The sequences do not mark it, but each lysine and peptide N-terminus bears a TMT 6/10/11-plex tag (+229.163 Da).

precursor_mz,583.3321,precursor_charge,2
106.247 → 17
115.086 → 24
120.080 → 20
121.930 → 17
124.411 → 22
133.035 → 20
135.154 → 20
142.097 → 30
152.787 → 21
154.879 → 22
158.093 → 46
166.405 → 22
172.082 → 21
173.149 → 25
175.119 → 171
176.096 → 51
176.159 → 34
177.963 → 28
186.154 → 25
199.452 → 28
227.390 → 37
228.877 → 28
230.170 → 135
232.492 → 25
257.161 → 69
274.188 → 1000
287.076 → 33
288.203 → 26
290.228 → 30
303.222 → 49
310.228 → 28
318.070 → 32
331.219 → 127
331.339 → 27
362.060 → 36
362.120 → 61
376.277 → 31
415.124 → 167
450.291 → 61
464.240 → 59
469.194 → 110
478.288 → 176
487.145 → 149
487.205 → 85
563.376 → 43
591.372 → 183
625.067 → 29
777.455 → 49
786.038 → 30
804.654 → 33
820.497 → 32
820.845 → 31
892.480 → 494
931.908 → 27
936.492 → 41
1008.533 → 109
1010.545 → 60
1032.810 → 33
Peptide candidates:
* TFIWDVR - 0.95
Formula: C53[13C]4H85N12[15N]O13; Monoisotopic mass: 1164.6494 Da; Share of listed intensity explained: 59%; Cleavages seen: 6 of 6; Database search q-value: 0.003; From protein: CUB domain containing protein 1 (CDCP1, A0A8C0RHA9); Precursor neutral mass: 1164.650 Da; Residues the ladder does not order: none
Assignments:
106.247 → 17 (unassigned)
115.086 → 24 (unassigned)
120.080 → 20 (immonium F)
121.930 → 17 (unassigned)
124.411 → 22 (unassigned)
133.035 → 20 (unassigned)
135.154 → 20 (unassigned)
142.097 → 30 (unassigned)
152.787 → 21 (unassigned)
154.879 → 22 (unassigned)
158.093 → 46 (y1-NH3)
166.405 → 22 (unassigned)
172.082 → 21 (unassigned)
173.149 → 25 (unassigned)
175.119 → 171 (y1)
176.096 → 51 (unassigned)
176.159 → 34 (unassigned)
177.963 → 28 (unassigned)
186.154 → 25 (unassigned)
199.452 → 28 (unassigned)
227.390 → 37 (unassigned)
228.877 → 28 (unassigned)
230.170 → 135 (intact tag)
232.492 → 25 (unassigned)
257.161 → 69 (y2-NH3)
274.188 → 1000 (y2)
287.076 → 33 (unassigned)
288.203 → 26 (unassigned)
290.228 → 30 (unassigned)
303.222 → 49 (a1)
310.228 → 28 (unassigned)
318.070 → 32 (unassigned)
331.219 → 127 (b1)
331.339 → 27 (unassigned)
362.060 → 36 (unassigned)
362.120 → 61 (unassigned)
376.277 → 31 (unassigned)
415.124 → 167 (unassigned)
450.291 → 61 (a2)
464.240 → 59 (unassigned)
469.194 → 110 (unassigned)
478.288 → 176 (b2)
487.145 → 149 (unassigned)
487.205 → 85 (unassigned)
563.376 → 43 (a3)
591.372 → 183 (b3)
625.067 → 29 (unassigned)
777.455 → 49 (b4)
786.038 → 30 (unassigned)
804.654 → 33 (unassigned)
820.497 → 32 (unassigned)
820.845 → 31 (unassigned)
892.480 → 494 (b5)
931.908 → 27 (unassigned)
936.492 → 41 (unassigned)
1008.533 → 109 (unassigned)
1010.545 → 60 (unassigned)
1032.810 → 33 (unassigned)

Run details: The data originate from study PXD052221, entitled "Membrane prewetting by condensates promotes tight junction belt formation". Sampled organism(s): Canis lupus familiaris. Conditions of this sample: strain: MDCK-II. Proteolysis: trypsin. MS/MS acquired on Orbitrap Fusion Lumos.